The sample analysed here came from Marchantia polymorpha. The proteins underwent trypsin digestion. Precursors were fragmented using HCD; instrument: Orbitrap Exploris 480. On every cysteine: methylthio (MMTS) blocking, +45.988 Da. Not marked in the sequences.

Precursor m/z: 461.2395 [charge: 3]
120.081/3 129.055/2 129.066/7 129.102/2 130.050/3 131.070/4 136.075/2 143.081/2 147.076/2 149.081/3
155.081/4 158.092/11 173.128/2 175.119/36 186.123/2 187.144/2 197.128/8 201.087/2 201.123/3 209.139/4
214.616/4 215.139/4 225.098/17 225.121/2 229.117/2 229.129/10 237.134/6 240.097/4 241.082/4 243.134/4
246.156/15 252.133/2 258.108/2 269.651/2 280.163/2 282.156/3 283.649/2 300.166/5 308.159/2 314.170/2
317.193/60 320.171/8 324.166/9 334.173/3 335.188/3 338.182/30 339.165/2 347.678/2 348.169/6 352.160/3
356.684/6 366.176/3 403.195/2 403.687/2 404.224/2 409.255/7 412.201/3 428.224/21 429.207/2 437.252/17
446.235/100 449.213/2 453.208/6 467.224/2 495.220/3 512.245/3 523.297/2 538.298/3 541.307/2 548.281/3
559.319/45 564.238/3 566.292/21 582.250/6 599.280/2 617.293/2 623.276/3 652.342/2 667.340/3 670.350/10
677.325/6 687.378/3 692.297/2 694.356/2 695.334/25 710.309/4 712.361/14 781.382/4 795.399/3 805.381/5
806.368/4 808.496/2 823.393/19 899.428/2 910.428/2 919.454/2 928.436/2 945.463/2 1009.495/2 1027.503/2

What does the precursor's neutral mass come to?
A neutral mass of 1380.697 Da follows from (m/z − 1.00728) × 3.

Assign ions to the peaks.
- 175.119: y_1
- 246.156: y_2
- 317.193: y_3
- 446.235: y_4
- 559.319: y_5
- 280.163: y_5^2+
- 687.378: y_6
- 945.463: y_8
- 201.123: b_2
- 338.182: b_3
- 437.252: b_4
- 566.292: b_5
- 283.649: b_5^2+
- 695.334: b_6
- 348.169: b_6^2+
- 823.393: b_7
- 412.201: b_7^2+
- 158.092: y_1-NH3
- 229.129: y_2-NH3
- 300.166: y_3-NH3
- 428.224: y_4-H2O
- 429.207: y_4-NH3
- 214.616: y_4-H2O^2+
- 541.307: y_5-H2O
- 670.350: y_6-NH3
- 335.188: y_6-H2O^2+
- 928.436: y_8-NH3
- 1027.503: y_9-NH3
- 320.171: b_3-H2O
- 548.281: b_5-H2O
- 677.325: b_6-H2O
- 339.165: b_6-H2O^2+
- 805.381: b_7-H2O
- 806.368: b_7-NH3
- 403.195: b_7-H2O^2+
- 403.687: b_7-NH3^2+
- 919.454: b_8-NH3
- 173.128: a_2
- 409.255: a_4
- 538.298: a_5
- 667.340: a_6
- 795.399: a_7
- 143.081: internal AA
- 201.087: internal EA
- 209.139: internal HV-CO
- 215.139: internal LE-CO
- 225.098: internal SH
- 225.121: internal LE-H2O
- 229.117: internal VE
- 237.134: internal HV
- 240.097: internal EQ-H2O
- 243.134: internal LE
- 258.108: internal EQ
- 314.170: internal LEA
- 324.166: internal SHV
- 366.176: internal HVE
- 453.208: internal SHVE
- 495.220: internal HVEE

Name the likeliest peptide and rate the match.
LSHVEEQLEAAR, 0.99

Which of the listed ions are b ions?
b2, b3, b4, b5, b6 and b7.

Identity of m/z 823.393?
The annotation at m/z 823.393 is b_7, which stands for the first 7 residues (LSHVEEQ), charge 1+.

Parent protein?
Uncharacterized protein (Mp_1g20920, A0AAF6ASG5), residues 428 to 439.